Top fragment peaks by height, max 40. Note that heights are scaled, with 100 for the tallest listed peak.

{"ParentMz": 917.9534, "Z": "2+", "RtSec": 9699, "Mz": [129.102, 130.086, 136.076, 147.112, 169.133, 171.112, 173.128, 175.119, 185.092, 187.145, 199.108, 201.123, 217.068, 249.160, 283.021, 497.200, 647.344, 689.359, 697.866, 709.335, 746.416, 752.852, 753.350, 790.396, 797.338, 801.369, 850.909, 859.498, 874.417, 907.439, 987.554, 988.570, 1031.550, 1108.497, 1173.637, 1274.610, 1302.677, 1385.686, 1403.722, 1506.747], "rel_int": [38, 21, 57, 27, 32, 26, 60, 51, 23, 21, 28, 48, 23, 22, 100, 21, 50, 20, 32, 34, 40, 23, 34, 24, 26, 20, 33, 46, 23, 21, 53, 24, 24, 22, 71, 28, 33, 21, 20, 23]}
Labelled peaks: 175.119: y1, 647.344: y6, 746.416: y7, 859.498: y8, 987.554: y9, 1173.637: y10, 1302.677: y11, 1403.722: y12
Ranked matches:
- DTNTTEWQIVSTNVAR (prob. 0.99)
PTMs: none
Calculated monoisotopic mass: 1833.8857 Da
Share of listed intensity explained: 27%
Backbone bonds with an ion: 8 of 15
Protein match: Titin isoform X1 (ttn.1, A0AC58GHJ4)
Residues: 19871-19886
Neutral mass: 1833.892 Da

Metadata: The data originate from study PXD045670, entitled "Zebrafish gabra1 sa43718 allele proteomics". organism=Danio rerio. Sample conditions: material: whole brain homogenate. The proteins were cleaved with trypsin. Acquired on Q Exactive.